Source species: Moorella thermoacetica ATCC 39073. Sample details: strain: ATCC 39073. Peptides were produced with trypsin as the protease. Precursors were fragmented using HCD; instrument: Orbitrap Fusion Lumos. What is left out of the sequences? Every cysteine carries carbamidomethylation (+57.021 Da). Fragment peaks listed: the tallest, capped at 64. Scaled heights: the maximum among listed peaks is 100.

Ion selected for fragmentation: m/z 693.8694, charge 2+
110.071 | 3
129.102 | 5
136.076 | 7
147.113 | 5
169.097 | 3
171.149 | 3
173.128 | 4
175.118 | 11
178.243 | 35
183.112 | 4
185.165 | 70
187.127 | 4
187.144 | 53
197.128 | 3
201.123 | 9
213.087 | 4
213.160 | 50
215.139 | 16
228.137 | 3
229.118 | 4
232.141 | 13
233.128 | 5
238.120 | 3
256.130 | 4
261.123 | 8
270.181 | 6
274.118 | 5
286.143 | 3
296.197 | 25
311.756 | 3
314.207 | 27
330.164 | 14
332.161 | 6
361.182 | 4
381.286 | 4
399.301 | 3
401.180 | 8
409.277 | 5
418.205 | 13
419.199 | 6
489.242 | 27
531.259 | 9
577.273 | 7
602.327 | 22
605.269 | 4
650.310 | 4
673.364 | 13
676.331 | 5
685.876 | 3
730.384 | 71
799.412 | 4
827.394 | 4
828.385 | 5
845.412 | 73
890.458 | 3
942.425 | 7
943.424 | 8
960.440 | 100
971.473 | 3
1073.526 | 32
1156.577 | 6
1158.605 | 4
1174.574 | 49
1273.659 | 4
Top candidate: LVTLDDGALAGEGR
Estimated probability: 0.90
Modifications: none
Precursor error: +6.6 ppm
Share of listed intensity explained: 80%
Bonds covered: 12 of 13
Precursor neutral mass: 1385.724 Da
Assignments: 173.13 internal-VT-CO, 175.12 y1, 183.11 internal-VT-H2O, 185.17 a2, 187.14 internal-TL-CO, 197.13 internal-TL-H2O, 201.12 internal-VT, 213.16 b2, 215.14 internal-TL, 229.12 internal-LD, 232.14 y2, 296.20 b3-H2O, 314.21 b3, 330.16 internal-TLD, 361.18 y3, 401.18 y4-NH3, 409.28 b4-H2O, 418.21 y4, 489.24 y5, 602.33 y6, 673.36 y7, 730.38 y8, 827.39 y9-H2O, 828.39 y9-NH3, 845.41 y9, 942.43 y10-H2O, 943.42 y10-H2O+i, 960.44 y10, 1073.53 y11, 1174.57 y12